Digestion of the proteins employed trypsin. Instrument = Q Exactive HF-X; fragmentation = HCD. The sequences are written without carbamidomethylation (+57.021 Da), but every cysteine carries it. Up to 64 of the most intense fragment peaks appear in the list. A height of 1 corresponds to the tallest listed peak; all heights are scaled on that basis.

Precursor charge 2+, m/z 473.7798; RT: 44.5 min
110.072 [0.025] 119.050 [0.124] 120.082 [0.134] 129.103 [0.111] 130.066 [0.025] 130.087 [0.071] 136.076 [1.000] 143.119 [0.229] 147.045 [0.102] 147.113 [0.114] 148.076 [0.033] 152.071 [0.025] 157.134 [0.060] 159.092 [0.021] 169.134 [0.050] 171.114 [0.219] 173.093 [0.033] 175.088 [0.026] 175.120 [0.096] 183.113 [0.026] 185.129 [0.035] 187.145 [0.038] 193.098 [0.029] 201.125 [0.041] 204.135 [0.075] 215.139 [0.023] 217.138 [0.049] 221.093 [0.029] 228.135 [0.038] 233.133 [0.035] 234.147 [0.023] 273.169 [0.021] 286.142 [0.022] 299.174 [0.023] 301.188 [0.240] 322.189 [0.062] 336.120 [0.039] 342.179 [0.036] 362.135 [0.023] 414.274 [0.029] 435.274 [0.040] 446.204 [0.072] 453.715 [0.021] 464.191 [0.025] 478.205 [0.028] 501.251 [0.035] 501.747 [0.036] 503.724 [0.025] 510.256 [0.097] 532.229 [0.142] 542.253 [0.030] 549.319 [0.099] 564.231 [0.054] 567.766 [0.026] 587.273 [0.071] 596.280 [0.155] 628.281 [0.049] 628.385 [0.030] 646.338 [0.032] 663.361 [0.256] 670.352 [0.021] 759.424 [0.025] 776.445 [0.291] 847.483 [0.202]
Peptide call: VALNNLFR, probability 0.99
Precursor error: +5.7 ppm
Matched intensity: 33%
Precursor neutral mass: 945.545 Da
Order not shown by the fragments: none
Fragment matches: 175.120 (y1) | 322.189 (y2) | 435.274 (y3) | 549.319 (y4) | 663.361 (y5) | 776.445 (y6) | 847.483 (y7) | 171.114 (b2) | 646.338 (y5-NH3) | 759.424 (y6-NH3) | 143.119 (a2) | 299.174 (int(ALN)) | 342.179 (int(LNN)) | 120.082 (F immonium)